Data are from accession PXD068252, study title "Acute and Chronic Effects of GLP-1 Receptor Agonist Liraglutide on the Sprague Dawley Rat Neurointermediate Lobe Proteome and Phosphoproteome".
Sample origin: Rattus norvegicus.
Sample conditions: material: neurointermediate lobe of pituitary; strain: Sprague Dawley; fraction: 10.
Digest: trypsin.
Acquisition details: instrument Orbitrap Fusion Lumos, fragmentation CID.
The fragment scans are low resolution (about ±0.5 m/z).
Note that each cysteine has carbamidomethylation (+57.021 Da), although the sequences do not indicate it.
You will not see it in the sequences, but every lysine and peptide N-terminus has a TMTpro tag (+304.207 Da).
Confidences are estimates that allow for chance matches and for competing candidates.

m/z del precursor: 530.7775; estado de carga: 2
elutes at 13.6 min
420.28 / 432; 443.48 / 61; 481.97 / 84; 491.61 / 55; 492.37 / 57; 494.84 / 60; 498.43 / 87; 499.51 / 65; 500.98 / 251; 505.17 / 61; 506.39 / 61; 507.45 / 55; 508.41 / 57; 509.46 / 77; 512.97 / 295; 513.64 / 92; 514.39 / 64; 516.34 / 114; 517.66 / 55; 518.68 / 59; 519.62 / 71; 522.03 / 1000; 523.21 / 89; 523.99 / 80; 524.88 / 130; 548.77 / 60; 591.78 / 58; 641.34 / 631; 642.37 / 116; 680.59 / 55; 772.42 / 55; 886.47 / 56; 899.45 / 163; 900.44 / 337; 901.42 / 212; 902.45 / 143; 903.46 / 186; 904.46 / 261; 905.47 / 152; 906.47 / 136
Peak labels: 641.34: y6, 420.28: b1, 886.47: b6, 522.03: precursor-H2O²⁺, 642.37: y6 13C
Top candidate: DSQGHGR
Confidence: 0.80
Other contenders: other [0.20]